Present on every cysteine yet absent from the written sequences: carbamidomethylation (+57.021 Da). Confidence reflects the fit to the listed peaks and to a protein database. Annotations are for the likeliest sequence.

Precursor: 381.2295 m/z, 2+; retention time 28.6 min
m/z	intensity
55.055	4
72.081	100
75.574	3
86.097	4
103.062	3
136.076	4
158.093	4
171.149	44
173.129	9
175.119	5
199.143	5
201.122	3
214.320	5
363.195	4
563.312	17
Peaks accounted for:
175.119: y1
363.195: y3
563.312: y5
199.143: b2
158.093: y1-NH3
171.149: a2
173.129: internal SL-CO
201.122: internal SL
72.081: Imm-V
86.097: Imm-L/I
Top candidate: VVSLSTR
Certainty: 90%
Molecular formula: C32H60N10O11
Mass error: +0.2 ppm
Precursor neutral mass: 760.444 Da
Order taken from the database: S3-L4, S5-T6

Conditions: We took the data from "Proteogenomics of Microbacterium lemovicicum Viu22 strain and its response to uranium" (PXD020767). The sample originates from Microbacterium sp. LEw-1055. The sample: strain: Viu22. Proteolysis: trypsin. What were the spectra measured on? Q Exactive HF.